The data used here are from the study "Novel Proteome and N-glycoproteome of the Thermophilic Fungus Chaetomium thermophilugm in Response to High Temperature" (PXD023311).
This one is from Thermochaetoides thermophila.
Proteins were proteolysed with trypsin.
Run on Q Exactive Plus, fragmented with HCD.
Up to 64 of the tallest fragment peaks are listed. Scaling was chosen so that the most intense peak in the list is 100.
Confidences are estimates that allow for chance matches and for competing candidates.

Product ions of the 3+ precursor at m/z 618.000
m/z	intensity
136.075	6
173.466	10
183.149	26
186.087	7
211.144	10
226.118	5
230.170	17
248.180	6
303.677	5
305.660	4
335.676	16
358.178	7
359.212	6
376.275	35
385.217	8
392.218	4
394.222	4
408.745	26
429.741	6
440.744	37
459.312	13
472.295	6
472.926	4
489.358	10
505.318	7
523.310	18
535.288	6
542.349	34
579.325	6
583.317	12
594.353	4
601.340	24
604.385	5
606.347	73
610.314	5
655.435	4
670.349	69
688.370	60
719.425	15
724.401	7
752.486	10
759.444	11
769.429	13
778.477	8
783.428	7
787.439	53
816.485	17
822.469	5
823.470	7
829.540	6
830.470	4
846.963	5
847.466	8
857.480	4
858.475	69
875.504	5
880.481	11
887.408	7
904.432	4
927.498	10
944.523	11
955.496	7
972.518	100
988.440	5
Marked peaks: 376.275 = y1 +K[+229.1629]; 523.310 = y2 +M[+15.9949]; 670.349 = y3 +M[+15.9949]; 335.676 = y3(2+); 783.428 = y4 +I; 392.218 = y4(2+); 880.481 = y5 +P; 440.744 = y5(2+); 359.212 = b1 +[+229.1629]-E; 472.295 = b2 +L; 601.340 = b3 +E; 688.370 = b4 +S; 787.439 = b5 +V; 858.475 = b6 +A; 972.518 = b7 +N; 459.312 = y2-64; 606.347 = y3-64; 303.677 = y3-64(2+); 816.485 = y5-64; 408.745 = y5-64(2+); 769.429 = b5-18; 955.496 = b7-17; 759.444 = a5; 944.523 = a7; 183.149 = PI-28 internal; 186.087 = AN internal; 211.144 = PI internal; 358.178 = PIM[+15.9949] internal; 230.170 = intact tag
Call: [+229.1629]-ELESVANPIM[+15.9949]M[+15.9949]K[+229.1629] 0.99
PTMs: a TMT 6/10/11-plex tag on the N-terminus, oxidation on M10, oxidation on M11 and a TMT 6/10/11-plex tag on K12
Elemental formula: C74[13C]8H140N16[15N]2O25S2
Bond coverage: 11 of 11
Protein: Heat shock protein 70-like protein (CTHT_0007430, G0RYP6)
Position in protein: 597-608
Protein's organism: Chaetomium thermophilum
Precursor neutral mass: 1850.978 Da